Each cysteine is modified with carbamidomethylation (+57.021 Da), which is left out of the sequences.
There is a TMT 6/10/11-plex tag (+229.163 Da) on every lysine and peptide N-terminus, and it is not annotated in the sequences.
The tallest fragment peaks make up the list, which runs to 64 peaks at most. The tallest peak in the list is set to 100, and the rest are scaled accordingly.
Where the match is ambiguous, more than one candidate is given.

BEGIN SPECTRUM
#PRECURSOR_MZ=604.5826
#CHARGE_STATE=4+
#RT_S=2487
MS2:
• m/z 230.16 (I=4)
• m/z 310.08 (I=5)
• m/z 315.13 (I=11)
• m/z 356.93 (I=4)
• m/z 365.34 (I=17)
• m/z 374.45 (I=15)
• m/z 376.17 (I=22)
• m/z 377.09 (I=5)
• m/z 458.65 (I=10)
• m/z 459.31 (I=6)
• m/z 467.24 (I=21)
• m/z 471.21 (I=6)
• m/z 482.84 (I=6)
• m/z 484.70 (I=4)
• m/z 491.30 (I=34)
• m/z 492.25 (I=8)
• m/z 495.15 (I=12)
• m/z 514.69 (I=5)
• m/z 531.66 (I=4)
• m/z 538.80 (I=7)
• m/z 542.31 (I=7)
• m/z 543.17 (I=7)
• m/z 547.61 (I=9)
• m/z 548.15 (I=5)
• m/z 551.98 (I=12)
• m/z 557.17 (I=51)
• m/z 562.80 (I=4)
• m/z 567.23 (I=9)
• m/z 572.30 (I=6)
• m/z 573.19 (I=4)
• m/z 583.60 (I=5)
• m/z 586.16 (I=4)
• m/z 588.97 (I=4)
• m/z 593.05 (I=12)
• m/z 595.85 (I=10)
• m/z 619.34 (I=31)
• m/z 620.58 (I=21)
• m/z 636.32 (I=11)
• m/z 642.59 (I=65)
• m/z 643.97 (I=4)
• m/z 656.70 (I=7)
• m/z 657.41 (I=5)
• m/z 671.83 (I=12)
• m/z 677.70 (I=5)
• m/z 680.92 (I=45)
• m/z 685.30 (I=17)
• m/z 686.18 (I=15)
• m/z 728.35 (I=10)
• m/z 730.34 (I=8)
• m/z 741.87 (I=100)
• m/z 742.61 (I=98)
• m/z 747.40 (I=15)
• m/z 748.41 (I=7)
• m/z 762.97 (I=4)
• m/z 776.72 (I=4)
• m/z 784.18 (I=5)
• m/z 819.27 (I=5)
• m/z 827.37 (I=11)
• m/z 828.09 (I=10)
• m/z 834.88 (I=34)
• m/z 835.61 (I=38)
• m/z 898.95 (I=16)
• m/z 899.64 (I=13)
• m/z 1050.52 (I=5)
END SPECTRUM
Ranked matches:
#1 GHQHANLDPLGLWQQDK | 0.99
Modifications: only the fixed ones | Theoretical neutral mass: 2414.2861 Da | Mass error: +6.3 ppm | Explained intensity: 53% | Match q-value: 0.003 | Protein's organism: Escherichia coli | Order taken from the database: G1-D8, P9-G11
What each peak is:
374.45	y4 2+
376.17	y1
377.09	y1 13C
467.24	y5 2+
491.30	y2
492.25	y2 13C
495.15	b12 3+
551.98	b8 2+
557.17	b13 3+
619.34	y3
642.59	b15 3+
680.92	b16 3+
685.30	b11 2+
730.34	y4-NH3
741.87	b12 2+
747.40	y4
748.41	y4 13C
834.88	b13 2+
898.95	b14 2+

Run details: Species sampled: Escherichia coli. The sample: strain: DH5-alpha; material: cell lysate digest; medium: LB broth. The peptides result from digestion with trypsin. Fragmentation: CID; instrument: Orbitrap Fusion. Fragment m/z values are accurate only to about 0.5.